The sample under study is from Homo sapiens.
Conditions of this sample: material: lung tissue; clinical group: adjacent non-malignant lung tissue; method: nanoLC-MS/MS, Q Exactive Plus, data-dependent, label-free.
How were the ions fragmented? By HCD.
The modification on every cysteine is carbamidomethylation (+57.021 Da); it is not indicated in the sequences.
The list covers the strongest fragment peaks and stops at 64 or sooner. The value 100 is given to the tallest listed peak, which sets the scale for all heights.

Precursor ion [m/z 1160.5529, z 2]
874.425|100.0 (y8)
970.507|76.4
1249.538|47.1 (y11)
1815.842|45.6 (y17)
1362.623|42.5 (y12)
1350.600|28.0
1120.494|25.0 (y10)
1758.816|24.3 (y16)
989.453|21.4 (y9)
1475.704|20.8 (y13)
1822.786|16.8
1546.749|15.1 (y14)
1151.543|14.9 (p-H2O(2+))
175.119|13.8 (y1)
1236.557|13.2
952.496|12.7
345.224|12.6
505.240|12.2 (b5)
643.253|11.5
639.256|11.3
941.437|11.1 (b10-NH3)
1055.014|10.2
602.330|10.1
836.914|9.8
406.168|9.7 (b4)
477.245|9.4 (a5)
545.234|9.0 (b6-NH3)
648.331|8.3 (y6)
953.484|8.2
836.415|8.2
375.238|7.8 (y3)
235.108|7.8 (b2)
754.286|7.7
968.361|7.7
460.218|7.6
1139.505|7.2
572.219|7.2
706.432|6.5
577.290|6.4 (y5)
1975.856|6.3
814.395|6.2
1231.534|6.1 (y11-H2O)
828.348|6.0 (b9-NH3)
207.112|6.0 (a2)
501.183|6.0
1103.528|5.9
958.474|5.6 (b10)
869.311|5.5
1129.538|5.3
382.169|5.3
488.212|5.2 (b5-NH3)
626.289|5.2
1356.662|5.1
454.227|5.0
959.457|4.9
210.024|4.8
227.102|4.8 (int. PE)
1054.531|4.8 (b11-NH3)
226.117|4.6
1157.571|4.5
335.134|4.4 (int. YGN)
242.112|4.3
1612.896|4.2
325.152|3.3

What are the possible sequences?
1) AYGNVGPDALIEMDPEASDLSR | very likely

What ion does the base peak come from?
Ion y8 is the peak at m/z 874.425: the last 8 residues (PEASDLSR), charge 1+.

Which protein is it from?
Cartilage acidic protein 1 (CRTAC1, Q9NQ79), residues 199 to 220.

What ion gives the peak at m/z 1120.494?
The signal at m/z 1120.494 is annotated y10: the last 10 residues (MDPEASDLSR), charge 1+.